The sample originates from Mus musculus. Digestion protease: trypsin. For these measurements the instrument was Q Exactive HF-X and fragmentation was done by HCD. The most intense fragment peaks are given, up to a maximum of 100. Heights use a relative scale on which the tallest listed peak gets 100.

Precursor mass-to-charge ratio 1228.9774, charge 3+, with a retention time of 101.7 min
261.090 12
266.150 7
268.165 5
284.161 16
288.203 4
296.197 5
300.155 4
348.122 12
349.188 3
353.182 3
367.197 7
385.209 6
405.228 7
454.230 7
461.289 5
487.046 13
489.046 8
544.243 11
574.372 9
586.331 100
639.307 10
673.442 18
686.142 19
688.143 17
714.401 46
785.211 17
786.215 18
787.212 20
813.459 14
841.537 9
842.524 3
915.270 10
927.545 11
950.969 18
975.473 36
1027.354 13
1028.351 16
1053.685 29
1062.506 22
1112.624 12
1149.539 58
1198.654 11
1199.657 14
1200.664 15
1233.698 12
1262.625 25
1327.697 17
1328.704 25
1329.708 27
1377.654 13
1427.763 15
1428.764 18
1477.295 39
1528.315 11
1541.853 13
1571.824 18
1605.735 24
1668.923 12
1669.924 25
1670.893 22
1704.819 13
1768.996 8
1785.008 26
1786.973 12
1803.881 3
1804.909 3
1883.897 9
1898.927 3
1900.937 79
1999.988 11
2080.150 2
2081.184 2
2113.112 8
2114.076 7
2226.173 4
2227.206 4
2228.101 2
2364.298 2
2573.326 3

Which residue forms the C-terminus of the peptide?
That is arginine (R).

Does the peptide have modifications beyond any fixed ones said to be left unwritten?
No modification to report.

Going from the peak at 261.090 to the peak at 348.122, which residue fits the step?
Delta = 87.032; match: serine (S) (residue mass 87.032).

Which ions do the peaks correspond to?
261.090	b2
266.150	internal SPV-H2O
268.165	internal PAV
284.161	internal SPV
296.197	internal VPV
348.122	b3
385.209	internal PVST
405.228	y3
461.289	internal LPLH
544.243	b5
574.372	internal PLHLL
639.307	internal PVVNND
673.442	internal PLHLLV
950.969	y17²⁺
975.473	y8
1062.506	y9
1149.539	y10
1262.625	y11
1377.654	y12
1428.764	y26²⁺
1477.295	y27²⁺
1605.735	y14
1704.819	y15
1785.008	b17
1803.881	y16
1883.897	y17-NH3
1900.937	y17
1999.988	y18
2113.112	y19
2226.173	y20
2573.326	y23

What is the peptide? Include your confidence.
MESPVSTPAVLPLHLLVPVVNNDISSPCEQIMVR (0.99)

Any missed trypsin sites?
No.

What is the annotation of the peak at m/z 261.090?
At m/z 261.090: b2, corresponding to the first 2 residues (ME), charge 1+.

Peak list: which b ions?
b2, b3, b5 and b17.

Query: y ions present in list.
y3, y8, y9, y10, y11, y12, y14, y15, y16, y17, y18, y19, y20, y23, y26 and y27.